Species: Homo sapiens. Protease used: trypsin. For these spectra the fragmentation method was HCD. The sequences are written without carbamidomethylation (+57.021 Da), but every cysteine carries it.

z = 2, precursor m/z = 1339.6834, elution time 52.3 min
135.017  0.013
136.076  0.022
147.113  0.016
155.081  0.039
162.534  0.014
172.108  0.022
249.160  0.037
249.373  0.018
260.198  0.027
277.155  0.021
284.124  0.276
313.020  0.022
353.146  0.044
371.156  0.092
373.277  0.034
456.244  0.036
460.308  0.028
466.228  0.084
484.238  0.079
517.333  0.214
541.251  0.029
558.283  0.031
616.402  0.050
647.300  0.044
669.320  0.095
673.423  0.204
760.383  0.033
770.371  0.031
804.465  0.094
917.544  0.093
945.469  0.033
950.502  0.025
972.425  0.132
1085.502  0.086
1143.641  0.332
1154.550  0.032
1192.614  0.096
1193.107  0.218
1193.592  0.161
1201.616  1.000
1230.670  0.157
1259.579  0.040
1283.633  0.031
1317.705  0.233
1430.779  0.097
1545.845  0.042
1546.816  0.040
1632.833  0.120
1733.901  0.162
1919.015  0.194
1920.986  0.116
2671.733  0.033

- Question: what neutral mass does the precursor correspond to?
  M = (m/z − 1.00728) × 2 = 2677.352 Da.

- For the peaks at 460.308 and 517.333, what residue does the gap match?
  A gap of 57.025 fits glycine (G), residue mass 57.021.

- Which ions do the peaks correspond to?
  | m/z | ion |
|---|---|
| 136.076 | Imm-Y |
| 147.113 | y(1) |
| 155.081 | internal PG |
| 249.160 | a(2) |
| 260.198 | y(2) |
| 277.155 | b(2) |
| 284.124 | internal PGE |
| 371.156 | internal PGES |
| 373.277 | y(3) |
| 460.308 | y(4) |
| 484.238 | internal PGESI |
| 517.333 | y(5) |
| 616.402 | y(6) |
| 647.300 | b(6) |
| 673.423 | y(7) |
| 760.383 | b(7) |
| 804.465 | y(8) |
| 917.544 | y(9) |
| 945.469 | b(9) |
| 1143.641 | y(11) |
| 1192.614 | y(24)-H2O++ |
| 1193.107 | y(24)-NH3++ |
| 1201.616 | y(24)++ |
| 1230.670 | y(12) |
| 1317.705 | y(13) |
| 1430.779 | y(14) |
| 1545.845 | y(15) |
| 1632.833 | y(16) |
| 1733.901 | y(17) |

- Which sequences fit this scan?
  LYPGESIGQTSDISSPELMGVGSLLK (99%)

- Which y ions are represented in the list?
  y1, y2, y3, y4, y5, y6, y7, y8, y9, y11, y12, y13, y14, y15, y16, y17 and y24.

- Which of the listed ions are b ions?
  b2, b6, b7 and b9.